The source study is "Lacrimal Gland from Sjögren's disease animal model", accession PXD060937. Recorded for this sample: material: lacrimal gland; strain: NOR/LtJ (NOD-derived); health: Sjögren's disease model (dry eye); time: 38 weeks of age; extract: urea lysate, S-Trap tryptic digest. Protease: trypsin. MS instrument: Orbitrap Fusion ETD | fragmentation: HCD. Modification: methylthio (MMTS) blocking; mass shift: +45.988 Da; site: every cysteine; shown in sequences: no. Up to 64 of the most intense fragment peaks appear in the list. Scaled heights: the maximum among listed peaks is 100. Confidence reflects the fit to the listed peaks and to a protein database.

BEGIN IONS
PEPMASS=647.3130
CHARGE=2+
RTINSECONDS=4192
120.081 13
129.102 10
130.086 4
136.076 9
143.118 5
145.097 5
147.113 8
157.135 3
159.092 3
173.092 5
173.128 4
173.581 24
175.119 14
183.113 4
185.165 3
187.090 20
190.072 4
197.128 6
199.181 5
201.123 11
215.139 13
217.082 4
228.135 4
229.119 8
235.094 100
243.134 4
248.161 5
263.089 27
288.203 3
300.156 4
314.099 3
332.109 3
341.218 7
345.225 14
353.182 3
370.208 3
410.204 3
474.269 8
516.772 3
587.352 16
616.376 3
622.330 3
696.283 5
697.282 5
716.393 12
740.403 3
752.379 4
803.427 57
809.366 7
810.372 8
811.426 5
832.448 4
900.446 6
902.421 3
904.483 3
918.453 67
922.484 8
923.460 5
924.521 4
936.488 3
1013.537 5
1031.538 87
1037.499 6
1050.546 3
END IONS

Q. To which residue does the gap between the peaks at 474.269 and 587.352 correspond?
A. A difference of 113.083 is observed; it matches leucine or isoleucine (L/I), residue mass 113.084.

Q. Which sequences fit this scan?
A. CILDSELEGIR (prob. 0.99)

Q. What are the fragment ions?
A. 175.119 is y1, 201.123 is internal-LD-CO, 215.139 is internal-EL-CO, 217.082 is internal-SE, 229.119 is internal-LD, 235.094 is a2, 243.134 is internal-EL, 263.089 is b2, 288.203 is y2, 300.156 is internal-LEG, 314.099 is internal-DSE-H2O, 332.109 is internal-DSE, 345.225 is y3, 474.269 is y4, 587.352 is y5, 716.393 is y6, 803.427 is y7, 900.446 is y8-H2O, 918.453 is y8, 1013.537 is y9-H2O, 1031.538 is y9

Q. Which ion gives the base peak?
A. At m/z 235.094 the ion is a2, which denotes the first 2 residues (CI), charge 1+, minus CO.

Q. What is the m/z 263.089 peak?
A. The peak at m/z 263.089 comes from b2, that is, the first 2 residues (CI), charge 1+.